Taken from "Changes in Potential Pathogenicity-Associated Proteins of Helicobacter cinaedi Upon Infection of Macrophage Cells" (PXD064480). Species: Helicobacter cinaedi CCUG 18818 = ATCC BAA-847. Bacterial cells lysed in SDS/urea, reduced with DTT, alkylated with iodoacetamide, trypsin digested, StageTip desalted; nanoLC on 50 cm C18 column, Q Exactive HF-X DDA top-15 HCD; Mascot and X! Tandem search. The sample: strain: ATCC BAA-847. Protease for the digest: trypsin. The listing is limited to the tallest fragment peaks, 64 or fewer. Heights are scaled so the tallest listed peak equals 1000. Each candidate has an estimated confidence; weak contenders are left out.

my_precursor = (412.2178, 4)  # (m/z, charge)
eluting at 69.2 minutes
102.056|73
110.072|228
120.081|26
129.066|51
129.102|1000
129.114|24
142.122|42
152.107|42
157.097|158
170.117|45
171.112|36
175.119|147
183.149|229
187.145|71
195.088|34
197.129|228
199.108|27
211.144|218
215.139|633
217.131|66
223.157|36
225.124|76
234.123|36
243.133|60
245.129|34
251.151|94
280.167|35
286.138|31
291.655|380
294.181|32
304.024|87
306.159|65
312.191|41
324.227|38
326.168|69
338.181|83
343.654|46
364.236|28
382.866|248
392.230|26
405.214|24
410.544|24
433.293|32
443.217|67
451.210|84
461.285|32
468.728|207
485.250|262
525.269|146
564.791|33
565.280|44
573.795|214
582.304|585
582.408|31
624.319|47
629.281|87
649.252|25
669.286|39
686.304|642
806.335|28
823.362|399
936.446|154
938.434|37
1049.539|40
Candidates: {"GVELTPLLHGGEHMR": 0.99}
Mods: none
Precursor mass error: +0.9 ppm
Bonds covered: 12 of 14
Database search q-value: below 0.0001
Protein: cysteine desulfurase (nifS, A0AAI8QG93)
Organism: Helicobacter cinaedi
Measured neutral mass: 1644.842 Da
Stretches of unproven order: G1-V2, G11-E12
Peak assignments: {"imm. E": 102.056, "imm. H": 110.072, "a2+": 129.102, "imm. R": 129.114, "b2+": 157.097, "internal TP-CO": 171.112, "y1+": 175.119, "internal PL-CO": 183.149, "internal LT-CO": 187.145, "internal HG": 195.088, "internal LT-H2O": 197.129, "internal TP": 199.108, "internal PL": 211.144, "internal LT": 215.139, "internal LH-CO": 223.157, "internal EL-H2O": 225.124, "internal EL": 243.133, "internal LH": 251.151, "b3+": 286.138, "internal LTP-H2O": 294.181, "y2+": 306.159, "internal LTP": 312.191, "internal PLL": 324.227, "y6++": 343.654, "internal LLH": 364.236, "y10+++": 382.866, "y3+": 443.217, "internal PLLH": 461.285, "y8++": 468.728, "y9++": 525.269, "y10-H2O++": 564.791, "y10-NH3++": 565.280, "y10++": 573.795, "y11++": 624.319, "y5+": 629.281, "y6+": 686.304, "y7-NH3+": 806.335, "y7+": 823.362, "y8+": 936.446, "y9+": 1049.539}